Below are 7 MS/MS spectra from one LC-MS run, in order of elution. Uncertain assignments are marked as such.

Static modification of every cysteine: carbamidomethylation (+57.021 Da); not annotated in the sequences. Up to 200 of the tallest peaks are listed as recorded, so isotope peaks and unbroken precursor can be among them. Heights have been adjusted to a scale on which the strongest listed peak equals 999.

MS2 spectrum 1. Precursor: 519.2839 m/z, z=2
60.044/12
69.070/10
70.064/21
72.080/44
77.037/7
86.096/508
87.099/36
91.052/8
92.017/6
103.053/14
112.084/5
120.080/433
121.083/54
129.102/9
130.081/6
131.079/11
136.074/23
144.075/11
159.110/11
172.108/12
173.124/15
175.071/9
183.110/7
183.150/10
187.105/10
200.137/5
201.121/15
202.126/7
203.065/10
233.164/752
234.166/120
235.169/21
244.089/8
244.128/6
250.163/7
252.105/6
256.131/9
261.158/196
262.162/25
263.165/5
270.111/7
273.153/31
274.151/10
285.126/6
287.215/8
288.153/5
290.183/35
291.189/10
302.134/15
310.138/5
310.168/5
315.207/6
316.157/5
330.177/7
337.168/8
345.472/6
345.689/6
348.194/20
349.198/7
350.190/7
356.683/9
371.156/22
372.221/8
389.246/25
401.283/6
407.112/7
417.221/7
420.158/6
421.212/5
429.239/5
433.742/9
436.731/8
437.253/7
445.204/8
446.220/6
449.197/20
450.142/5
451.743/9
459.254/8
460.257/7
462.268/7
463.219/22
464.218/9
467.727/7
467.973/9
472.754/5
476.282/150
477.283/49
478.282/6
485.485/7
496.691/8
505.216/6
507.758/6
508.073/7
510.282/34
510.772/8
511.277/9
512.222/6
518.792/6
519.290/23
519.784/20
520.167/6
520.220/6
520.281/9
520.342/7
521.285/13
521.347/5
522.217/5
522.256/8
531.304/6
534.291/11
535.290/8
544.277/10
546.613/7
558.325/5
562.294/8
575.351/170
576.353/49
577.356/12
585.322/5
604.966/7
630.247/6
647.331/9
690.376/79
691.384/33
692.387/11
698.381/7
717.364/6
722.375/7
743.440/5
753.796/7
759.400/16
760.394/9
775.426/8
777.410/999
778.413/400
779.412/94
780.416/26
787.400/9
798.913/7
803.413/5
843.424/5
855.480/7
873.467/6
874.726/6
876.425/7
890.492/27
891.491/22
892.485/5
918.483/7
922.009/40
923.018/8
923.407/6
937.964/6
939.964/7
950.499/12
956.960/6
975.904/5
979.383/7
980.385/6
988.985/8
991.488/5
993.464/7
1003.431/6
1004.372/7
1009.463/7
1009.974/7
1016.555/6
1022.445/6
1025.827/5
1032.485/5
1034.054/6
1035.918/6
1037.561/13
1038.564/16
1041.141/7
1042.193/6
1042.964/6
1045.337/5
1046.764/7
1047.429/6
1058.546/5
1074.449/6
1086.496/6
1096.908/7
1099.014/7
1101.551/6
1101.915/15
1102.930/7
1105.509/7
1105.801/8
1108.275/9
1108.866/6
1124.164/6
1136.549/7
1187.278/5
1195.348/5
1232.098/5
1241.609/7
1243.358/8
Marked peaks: 290.183 -> y(2) | 389.246 -> y(3) | 476.282 -> y(4) | 575.351 -> y(5) | 690.376 -> y(6) | 345.689 -> y(6)²⁺ | 777.410 -> y(7) | 890.492 -> y(8) | 261.158 -> b(2) | 348.194 -> b(3) | 463.219 -> b(4) | 562.294 -> b(5) | 172.108 -> y(1)-NH3 | 273.153 -> y(2)-NH3 | 372.221 -> y(3)-NH3 | 459.254 -> y(4)-NH3 | 558.325 -> y(5)-NH3 | 759.400 -> y(7)-H2O | 873.467 -> y(8)-NH3 | 330.177 -> b(3)-H2O | 445.204 -> b(4)-H2O | 544.277 -> b(5)-H2O | 233.164 -> a(2) | 534.291 -> a(5) | 510.282 -> p-H2O²⁺ | 510.772 -> p-NH3²⁺ | 1037.561 -> p | 175.071 -> internal-SD-CO | 201.121 -> internal-IS | 203.065 -> internal-SD | 288.153 -> internal-SVT | 302.134 -> internal-SDV | 60.044 -> imm. S | 72.080 -> imm. V | 86.096 -> imm. L/I | 120.080 -> imm. F | 87.099 -> imm. L/I M+1 | 121.083 -> imm. F M+1 | 234.166 -> a(2) M+1 | 235.169 -> a(2) M+2 | 262.162 -> b(2) M+1 | 263.165 -> b(2) M+2 | 291.189 -> y(2) M+1 | 349.198 -> b(3) M+1 | 464.218 -> b(4) M+1 | 477.283 -> y(4) M+1 | 478.282 -> y(4) M+2 | 511.277 -> p-NH3²⁺ M+1 | 535.290 -> a(5) M+1 | 576.353 -> y(5) M+1 | 577.356 -> y(5) M+2 | 691.384 -> y(6) M+1 | 692.387 -> y(6) M+2 | 778.413 -> y(7) M+1 | 779.412 -> y(7) M+2 | 780.416 -> y(7) M+3 | 891.491 -> y(8) M+1 | 1038.564 -> p M+1
Leading candidate: FISDVSVTR[Methyl]
Estimated probability: 90%
Modified residues: methylation on R9
Formula: C46H76N12O15
Precursor error: -2.0 ppm

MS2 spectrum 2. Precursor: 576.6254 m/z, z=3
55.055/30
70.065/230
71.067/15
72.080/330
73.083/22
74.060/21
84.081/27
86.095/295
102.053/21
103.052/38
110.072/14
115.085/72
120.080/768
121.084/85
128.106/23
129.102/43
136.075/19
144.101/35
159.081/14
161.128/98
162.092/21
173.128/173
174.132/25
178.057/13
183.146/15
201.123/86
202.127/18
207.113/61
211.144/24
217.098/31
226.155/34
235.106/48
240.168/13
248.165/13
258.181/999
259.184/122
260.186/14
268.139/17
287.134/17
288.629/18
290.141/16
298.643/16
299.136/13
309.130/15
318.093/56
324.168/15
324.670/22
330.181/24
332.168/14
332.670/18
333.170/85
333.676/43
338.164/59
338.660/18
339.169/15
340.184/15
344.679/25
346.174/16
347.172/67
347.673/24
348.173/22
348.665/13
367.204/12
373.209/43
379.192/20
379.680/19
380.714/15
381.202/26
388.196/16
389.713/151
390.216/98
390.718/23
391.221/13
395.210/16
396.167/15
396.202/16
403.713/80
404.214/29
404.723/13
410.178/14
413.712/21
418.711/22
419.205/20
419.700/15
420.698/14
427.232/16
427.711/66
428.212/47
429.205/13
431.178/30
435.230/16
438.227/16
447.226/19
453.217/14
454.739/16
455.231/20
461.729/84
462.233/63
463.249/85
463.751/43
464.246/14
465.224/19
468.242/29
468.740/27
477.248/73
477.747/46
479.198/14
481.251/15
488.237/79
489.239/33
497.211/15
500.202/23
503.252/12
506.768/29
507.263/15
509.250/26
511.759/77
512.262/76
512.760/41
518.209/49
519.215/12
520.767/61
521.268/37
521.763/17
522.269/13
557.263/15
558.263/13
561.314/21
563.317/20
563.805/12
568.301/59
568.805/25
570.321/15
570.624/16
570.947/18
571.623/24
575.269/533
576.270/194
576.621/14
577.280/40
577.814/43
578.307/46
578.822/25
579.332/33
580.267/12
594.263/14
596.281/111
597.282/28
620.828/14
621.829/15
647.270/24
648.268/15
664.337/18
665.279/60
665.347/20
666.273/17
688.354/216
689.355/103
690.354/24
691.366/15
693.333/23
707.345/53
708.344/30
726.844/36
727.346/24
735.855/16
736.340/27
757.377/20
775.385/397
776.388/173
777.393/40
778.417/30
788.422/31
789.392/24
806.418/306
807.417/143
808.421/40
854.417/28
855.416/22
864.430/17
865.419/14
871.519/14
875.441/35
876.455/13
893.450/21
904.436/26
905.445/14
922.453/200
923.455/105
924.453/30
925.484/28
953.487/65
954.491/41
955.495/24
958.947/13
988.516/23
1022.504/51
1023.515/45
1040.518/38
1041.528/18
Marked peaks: no assignments
Leading candidate: unknown

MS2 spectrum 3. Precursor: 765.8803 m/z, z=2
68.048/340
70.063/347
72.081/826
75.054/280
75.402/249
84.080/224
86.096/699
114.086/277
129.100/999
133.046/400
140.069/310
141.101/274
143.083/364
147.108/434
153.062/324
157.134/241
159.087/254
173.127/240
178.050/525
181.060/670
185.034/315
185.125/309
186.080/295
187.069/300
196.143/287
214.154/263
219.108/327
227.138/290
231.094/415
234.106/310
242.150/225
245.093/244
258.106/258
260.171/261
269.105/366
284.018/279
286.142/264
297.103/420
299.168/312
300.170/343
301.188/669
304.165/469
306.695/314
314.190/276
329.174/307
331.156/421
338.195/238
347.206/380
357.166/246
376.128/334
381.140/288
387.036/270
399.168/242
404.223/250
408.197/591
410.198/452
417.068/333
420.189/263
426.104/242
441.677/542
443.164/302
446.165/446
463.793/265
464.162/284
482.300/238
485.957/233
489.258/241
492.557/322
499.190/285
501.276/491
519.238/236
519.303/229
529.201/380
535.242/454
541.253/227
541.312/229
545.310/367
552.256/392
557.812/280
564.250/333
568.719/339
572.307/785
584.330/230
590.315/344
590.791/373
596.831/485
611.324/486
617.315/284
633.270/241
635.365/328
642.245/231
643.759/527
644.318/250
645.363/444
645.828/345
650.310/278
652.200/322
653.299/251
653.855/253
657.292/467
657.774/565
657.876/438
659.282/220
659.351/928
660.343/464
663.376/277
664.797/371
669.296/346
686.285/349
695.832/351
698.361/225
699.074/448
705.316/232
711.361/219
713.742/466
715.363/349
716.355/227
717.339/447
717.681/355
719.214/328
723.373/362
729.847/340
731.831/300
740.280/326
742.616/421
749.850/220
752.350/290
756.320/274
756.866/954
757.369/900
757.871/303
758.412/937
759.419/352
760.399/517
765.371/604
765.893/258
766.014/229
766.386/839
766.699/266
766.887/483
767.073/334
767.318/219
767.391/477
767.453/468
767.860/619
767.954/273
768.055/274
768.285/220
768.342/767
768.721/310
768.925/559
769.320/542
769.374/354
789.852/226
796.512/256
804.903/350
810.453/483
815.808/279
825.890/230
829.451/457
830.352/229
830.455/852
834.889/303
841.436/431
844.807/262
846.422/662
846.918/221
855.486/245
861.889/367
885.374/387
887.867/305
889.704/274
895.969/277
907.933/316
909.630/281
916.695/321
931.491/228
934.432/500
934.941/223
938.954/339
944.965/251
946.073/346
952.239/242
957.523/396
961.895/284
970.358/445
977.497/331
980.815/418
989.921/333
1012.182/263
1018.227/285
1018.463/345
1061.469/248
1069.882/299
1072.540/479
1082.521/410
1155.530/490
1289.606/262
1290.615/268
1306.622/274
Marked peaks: 260.171 -> y(2) | 347.206 -> y(3) | 404.223 -> y(4) | 501.276 -> y(5) | 572.307 -> y(6) | 659.351 -> y(7) | 758.412 -> y(8) | 829.451 -> y(9) | 1072.540 -> y(11) | 1289.606 -> y(13) | 242.150 -> b(2) | 299.168 -> b(3) | 499.190 -> b(5)-NH3 | 756.320 -> b(7)-NH3 | 214.154 -> a(2) | 756.866 -> p-H2O²⁺ | 70.063 -> imm. P | 72.081 -> imm. V | 86.096 -> imm. L/I | 757.369 -> p-H2O²⁺ M+1 | 757.871 -> p-H2O²⁺ M+2 | 759.419 -> y(8) M+1 | 1290.615 -> y(13) M+1
Leading candidate: QLGCGWAVSAPGSAR[Methyl]
Estimated probability: 70%

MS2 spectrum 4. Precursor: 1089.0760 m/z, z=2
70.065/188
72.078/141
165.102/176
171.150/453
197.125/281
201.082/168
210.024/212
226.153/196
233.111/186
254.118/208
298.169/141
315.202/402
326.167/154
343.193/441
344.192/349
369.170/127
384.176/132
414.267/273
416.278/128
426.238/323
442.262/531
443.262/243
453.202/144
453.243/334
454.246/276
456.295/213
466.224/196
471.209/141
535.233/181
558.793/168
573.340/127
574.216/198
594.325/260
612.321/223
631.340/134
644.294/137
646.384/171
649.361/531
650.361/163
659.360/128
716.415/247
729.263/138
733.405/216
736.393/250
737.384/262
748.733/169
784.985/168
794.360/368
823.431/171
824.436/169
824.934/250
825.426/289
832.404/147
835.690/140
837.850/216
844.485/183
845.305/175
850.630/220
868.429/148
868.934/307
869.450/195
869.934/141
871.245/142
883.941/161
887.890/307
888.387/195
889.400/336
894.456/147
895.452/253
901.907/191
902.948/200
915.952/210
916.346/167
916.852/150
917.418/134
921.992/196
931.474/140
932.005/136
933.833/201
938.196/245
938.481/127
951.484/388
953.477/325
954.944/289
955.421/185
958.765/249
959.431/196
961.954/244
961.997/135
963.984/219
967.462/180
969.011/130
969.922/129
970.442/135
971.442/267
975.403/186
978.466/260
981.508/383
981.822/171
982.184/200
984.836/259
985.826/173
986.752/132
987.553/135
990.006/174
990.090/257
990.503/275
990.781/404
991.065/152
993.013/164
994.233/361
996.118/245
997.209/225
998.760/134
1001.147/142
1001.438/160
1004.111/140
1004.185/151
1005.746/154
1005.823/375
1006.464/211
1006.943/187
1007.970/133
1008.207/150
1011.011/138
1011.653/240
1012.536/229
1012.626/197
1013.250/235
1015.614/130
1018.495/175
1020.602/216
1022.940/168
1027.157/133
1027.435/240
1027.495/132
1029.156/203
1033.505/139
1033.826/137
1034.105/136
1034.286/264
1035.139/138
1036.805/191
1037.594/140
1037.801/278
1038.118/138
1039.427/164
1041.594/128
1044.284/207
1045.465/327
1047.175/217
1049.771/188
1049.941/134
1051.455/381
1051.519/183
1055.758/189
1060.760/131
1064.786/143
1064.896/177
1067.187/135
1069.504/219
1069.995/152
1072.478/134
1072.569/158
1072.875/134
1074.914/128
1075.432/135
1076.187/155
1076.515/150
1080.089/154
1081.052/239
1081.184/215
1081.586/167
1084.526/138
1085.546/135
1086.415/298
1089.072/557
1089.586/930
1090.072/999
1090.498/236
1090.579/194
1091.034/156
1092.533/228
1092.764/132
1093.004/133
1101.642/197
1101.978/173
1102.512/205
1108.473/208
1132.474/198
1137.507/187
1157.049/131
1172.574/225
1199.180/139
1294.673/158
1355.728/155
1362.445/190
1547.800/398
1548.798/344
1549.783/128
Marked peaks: 453.243 -> y(3) | 649.361 -> y(5) | 736.393 -> y(6) | 823.431 -> y(7) | 951.484 -> y(8) | 1294.673 -> y(11) | 1547.800 -> y(14) | 824.934 -> y(15)²⁺ | 868.429 -> y(16)²⁺ | 990.006 -> y(19)²⁺ | 343.193 -> b(4) | 442.262 -> b(5) | 1012.536 -> b(11) | 737.384 -> y(13)-NH3²⁺ | 171.150 -> a(2) | 315.202 -> a(4) | 414.267 -> a(5) | 1089.072 -> p²⁺ | 70.065 -> imm. P | 443.262 -> b(5) M+1 | 650.361 -> y(5) M+1 | 824.436 -> y(7) M+1 | 868.934 -> y(16)²⁺ M+1 | 990.503 -> y(19)²⁺ M+1 | 1548.798 -> y(14) M+1
Leading candidate: VVSGVSTGPVETLQSSPVTYR[Methyl]
Estimated probability: 40%

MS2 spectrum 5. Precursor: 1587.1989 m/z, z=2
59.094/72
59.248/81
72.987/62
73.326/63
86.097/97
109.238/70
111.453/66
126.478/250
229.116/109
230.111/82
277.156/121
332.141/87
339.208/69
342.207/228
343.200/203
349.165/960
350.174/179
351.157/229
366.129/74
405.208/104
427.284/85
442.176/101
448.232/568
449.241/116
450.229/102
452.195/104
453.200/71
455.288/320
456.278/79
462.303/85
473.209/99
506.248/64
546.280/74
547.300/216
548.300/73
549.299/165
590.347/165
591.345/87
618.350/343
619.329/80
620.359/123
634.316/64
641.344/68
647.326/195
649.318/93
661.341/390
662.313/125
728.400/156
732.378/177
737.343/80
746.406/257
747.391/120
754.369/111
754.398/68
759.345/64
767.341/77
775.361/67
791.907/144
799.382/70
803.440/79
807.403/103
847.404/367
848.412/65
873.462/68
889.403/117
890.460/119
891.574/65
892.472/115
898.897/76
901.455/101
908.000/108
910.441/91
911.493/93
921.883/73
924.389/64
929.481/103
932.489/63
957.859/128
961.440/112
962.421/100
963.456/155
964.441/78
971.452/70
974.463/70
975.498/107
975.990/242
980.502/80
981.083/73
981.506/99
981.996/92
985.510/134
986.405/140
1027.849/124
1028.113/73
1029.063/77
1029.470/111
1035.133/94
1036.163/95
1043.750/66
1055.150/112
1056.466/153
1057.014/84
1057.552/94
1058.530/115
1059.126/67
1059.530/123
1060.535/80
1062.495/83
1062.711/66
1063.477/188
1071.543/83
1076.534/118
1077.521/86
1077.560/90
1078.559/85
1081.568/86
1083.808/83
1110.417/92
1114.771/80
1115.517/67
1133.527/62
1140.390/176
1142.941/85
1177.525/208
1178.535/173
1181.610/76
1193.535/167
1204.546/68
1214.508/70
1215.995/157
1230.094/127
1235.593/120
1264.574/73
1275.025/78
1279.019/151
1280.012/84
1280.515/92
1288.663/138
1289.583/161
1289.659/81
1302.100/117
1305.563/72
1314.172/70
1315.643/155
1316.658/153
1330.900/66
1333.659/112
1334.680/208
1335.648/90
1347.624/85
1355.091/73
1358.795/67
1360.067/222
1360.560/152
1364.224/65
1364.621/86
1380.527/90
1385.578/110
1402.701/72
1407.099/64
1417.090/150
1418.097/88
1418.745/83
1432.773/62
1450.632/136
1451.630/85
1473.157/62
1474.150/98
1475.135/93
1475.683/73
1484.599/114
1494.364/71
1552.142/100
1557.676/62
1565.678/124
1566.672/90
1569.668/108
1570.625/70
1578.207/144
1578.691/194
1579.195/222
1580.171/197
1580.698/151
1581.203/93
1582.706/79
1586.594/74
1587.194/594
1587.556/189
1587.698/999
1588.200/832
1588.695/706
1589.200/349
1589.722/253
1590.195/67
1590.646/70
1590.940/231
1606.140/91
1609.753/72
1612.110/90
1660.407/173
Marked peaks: 349.165 -> y(2) | 448.232 -> y(3) | 547.300 -> y(4) | 661.341 -> y(5) | 732.378 -> y(6) | 847.404 -> y(7) | 961.440 -> y(8) | 1062.495 -> y(9) | 1177.525 -> y(10) | 1450.632 -> y(12) | 1565.678 -> y(13) | 1214.508 -> y(21)²⁺ | 1360.067 -> y(23)²⁺ | 1473.157 -> y(25)²⁺ | 229.116 -> b(2) | 342.207 -> b(3) | 455.288 -> b(4) | 618.350 -> b(5) | 746.406 -> b(6) | 803.440 -> b(7) | 890.460 -> b(8) | 1076.534 -> b(9) | 1333.659 -> b(12) | 332.141 -> y(2)-NH3 | 728.400 -> b(6)-H2O | 1058.530 -> b(9)-H2O | 1059.530 -> b(9)-NH3 | 1315.643 -> b(12)-H2O | 1475.683 -> b(13)-H2O | 1578.207 -> p-H2O²⁺ | 1587.194 -> p²⁺ | 86.097 -> imm. L/I | 548.300 -> y(4) M+1 | 848.412 -> y(7) M+1 | 1060.535 -> b(9)-NH3 M+1 | 1178.535 -> y(10) M+1 | 1316.658 -> b(12)-H2O M+1 | 1360.560 -> y(23)²⁺ M+1 | 1451.630 -> y(12) M+1 | 1566.672 -> y(13) M+1 | 1587.698 -> p²⁺ M+1 | 1588.200 -> p²⁺ M+2 | 1588.695 -> p²⁺ M+3
Leading candidate: VEILYQGSWGTVCDDSWDTNDANVVCR[Methyl]
Estimated probability: 90%
Modified residues: methylation on R27
Formula: C135H201N37O48S2
Precursor error: -1.1 ppm

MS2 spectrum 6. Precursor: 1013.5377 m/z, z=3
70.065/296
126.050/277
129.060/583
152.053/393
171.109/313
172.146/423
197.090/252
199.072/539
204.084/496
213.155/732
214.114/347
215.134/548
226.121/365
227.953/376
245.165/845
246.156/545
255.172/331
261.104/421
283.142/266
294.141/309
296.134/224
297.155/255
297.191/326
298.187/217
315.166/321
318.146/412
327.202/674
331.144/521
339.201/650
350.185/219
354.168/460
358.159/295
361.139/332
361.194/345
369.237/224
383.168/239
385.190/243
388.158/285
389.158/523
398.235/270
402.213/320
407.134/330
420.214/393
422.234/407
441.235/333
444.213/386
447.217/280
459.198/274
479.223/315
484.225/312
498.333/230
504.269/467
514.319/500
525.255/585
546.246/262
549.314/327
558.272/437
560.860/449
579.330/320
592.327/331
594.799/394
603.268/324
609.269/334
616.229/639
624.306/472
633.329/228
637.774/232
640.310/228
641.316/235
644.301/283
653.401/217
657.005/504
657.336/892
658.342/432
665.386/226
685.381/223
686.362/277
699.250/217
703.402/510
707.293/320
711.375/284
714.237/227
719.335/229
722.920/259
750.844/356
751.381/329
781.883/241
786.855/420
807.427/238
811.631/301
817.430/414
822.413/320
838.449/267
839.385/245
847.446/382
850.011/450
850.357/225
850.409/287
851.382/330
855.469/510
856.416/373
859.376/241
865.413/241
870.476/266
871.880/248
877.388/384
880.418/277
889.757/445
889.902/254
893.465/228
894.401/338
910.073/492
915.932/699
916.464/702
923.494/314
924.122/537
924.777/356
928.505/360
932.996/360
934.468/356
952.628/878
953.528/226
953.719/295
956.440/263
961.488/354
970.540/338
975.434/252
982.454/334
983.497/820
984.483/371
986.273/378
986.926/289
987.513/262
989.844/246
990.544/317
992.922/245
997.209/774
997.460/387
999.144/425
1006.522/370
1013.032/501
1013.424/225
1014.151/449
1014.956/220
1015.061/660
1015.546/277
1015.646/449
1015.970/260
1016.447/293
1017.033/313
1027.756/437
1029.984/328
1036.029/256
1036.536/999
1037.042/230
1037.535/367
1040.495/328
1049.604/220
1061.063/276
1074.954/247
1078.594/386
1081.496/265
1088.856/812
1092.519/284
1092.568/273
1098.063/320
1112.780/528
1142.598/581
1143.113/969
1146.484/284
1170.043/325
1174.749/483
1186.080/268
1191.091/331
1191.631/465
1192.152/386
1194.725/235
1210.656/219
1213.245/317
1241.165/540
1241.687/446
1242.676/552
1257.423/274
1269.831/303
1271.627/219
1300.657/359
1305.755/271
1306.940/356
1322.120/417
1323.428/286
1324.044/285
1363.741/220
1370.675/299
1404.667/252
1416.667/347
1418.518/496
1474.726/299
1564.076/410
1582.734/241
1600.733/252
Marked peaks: no assignments
Leading candidate: no confident match

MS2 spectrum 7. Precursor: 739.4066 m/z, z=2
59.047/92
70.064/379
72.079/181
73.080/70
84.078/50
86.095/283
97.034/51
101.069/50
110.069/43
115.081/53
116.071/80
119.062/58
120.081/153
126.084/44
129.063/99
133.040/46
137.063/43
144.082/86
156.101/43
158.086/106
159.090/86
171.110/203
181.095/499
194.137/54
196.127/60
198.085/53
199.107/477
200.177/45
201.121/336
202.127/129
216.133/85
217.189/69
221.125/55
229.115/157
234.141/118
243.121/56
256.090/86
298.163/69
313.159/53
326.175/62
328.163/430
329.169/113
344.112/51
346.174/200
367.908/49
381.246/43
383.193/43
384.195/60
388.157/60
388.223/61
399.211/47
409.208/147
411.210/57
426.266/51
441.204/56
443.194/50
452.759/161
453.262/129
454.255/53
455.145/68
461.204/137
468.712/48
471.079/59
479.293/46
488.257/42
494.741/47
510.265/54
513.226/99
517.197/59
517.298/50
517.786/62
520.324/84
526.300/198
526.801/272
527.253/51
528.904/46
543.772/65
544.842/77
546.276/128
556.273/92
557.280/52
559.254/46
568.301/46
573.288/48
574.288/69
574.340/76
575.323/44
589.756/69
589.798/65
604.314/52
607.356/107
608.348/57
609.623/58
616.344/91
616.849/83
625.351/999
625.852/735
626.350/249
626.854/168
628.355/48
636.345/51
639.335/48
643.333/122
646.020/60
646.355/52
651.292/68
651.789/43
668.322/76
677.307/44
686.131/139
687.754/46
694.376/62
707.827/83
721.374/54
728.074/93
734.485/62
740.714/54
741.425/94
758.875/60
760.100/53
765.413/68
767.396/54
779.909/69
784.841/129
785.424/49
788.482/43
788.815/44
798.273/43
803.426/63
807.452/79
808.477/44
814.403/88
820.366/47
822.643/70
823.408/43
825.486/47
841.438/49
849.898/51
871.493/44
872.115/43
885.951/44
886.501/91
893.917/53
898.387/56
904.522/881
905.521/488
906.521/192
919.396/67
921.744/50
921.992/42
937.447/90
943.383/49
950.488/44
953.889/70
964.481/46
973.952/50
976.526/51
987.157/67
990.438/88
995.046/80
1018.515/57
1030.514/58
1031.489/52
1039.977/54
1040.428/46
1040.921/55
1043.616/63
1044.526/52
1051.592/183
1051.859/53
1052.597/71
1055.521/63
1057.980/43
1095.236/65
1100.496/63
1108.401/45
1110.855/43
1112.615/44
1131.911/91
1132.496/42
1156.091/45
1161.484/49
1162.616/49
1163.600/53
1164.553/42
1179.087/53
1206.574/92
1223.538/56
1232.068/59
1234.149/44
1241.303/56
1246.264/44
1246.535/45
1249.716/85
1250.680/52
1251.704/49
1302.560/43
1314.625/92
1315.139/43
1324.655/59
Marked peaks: 520.324 -> y(4) | 607.356 -> y(5) | 904.522 -> y(8) | 452.759 -> y(8)²⁺ | 1051.592 -> y(9) | 526.300 -> y(9)²⁺ | 625.351 -> y(11)²⁺ | 229.115 -> b(2) | 326.175 -> b(3) | 574.288 -> b(5) | 886.501 -> y(8)-H2O | 517.298 -> y(9)-H2O²⁺ | 517.786 -> y(9)-NH3²⁺ | 616.344 -> y(11)-H2O²⁺ | 409.208 -> b(4)-H2O | 556.273 -> b(5)-H2O | 201.121 -> a(2) | 328.163 -> internal-PTF-H2O | 346.174 -> internal-PTF | 70.064 -> imm. P | 86.095 -> imm. L/I | 120.081 -> imm. F | 329.169 -> internal-PTF-H2O M+1 | 453.262 -> y(8)²⁺ M+1 | 557.280 -> b(5)-H2O M+1 | 616.849 -> y(11)-H2O²⁺ M+1 | 625.852 -> y(11)²⁺ M+1 | 626.350 -> y(11)²⁺ M+2 | 626.854 -> y(11)²⁺ M+3 | 905.521 -> y(8) M+1 | 906.521 -> y(8) M+2 | 1052.597 -> y(9) M+1
Leading candidate: DIPTFPLSSAFIR[Methyl]
Estimated probability: 85%
Modified residues: methylation on R13
Formula: C70H108N16O19
Precursor error: +0.7 ppm

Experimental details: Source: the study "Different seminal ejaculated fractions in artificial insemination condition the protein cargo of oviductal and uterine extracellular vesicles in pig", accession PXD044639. This sample is of Sus scrofa domesticus origin. Conditions of this sample: strain: Large White x Landrace crossbred sows; time: day 6 after onset of estrus or insemination; method: Agilent 6550 Q-TOF, reversed-phase C18, positive ESI, auto MS/MS. Digestion was done with trypsin. Dissociation method: CID.